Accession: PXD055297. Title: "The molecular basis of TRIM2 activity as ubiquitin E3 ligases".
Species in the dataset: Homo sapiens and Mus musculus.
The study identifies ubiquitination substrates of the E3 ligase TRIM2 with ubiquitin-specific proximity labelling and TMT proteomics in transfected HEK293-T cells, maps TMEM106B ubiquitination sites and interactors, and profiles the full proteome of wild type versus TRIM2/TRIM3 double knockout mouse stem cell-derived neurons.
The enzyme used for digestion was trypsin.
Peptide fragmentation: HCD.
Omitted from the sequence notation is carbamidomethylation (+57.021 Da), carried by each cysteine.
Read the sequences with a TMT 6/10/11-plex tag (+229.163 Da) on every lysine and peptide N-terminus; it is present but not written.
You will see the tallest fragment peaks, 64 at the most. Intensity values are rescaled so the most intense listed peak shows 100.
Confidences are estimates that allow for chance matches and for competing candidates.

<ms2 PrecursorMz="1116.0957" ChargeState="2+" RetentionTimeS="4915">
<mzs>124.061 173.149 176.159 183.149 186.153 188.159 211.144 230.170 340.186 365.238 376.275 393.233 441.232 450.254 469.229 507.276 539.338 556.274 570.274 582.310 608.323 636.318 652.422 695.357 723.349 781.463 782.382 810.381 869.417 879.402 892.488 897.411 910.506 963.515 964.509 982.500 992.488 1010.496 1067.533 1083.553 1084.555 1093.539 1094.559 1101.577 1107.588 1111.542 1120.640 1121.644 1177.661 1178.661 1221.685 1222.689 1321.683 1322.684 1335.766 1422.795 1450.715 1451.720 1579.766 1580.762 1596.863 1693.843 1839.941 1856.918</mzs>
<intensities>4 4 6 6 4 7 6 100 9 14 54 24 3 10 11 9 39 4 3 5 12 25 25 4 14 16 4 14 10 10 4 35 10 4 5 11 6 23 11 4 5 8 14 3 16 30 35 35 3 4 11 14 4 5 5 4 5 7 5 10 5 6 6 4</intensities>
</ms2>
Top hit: YGGESSSITPLEELYK, confident, 99%
Mods: only the fixed ones
Chemical formula: C95[13C]8H161N19[15N]2O33
Error: -0.3 ppm
Bond coverage: 14 of 15
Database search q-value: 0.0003
Residues the ladder does not order: P10-L11
Ion assignments:
| m/z | ion |
|---|---|
| 183.149 | internal PL-CO |
| 211.144 | internal PL |
| 230.170 | tag ion |
| 340.186 | internal PLE |
| 365.238 | a1 |
| 376.275 | y1 |
| 393.233 | b1 |
| 441.232 | internal TPLE |
| 450.254 | b2 |
| 469.229 | internal PLEE |
| 507.276 | b3 |
| 539.338 | y2 |
| 582.310 | internal PLEEL |
| 608.323 | a4 |
| 636.318 | b4 |
| 652.422 | y3 |
| 695.357 | a5 |
| 723.349 | b5 |
| 781.463 | y4 |
| 782.382 | a6 |
| 810.381 | b6 |
| 869.417 | a7 |
| 879.402 | b7-H2O |
| 892.488 | y5-H2O |
| 897.411 | b7 |
| 910.506 | y5 |
| 982.500 | a8 |
| 992.488 | b8-H2O |
| 1010.496 | b8 |
| 1083.553 | a9 |
| 1084.555 | a9 isotope |
| 1093.539 | b9-H2O |
| 1107.588 | precursor-NH3^2+ |
| 1111.542 | b9 |
| 1120.640 | y7 |
| 1121.644 | y7 isotope |
| 1221.685 | y8 |
| 1222.689 | y8 isotope |
| 1321.683 | b11 |
| 1322.684 | b11 isotope |
| 1450.715 | b12 |
| 1451.720 | b12 isotope |
| 1579.766 | b13 |
| 1580.762 | b13 isotope |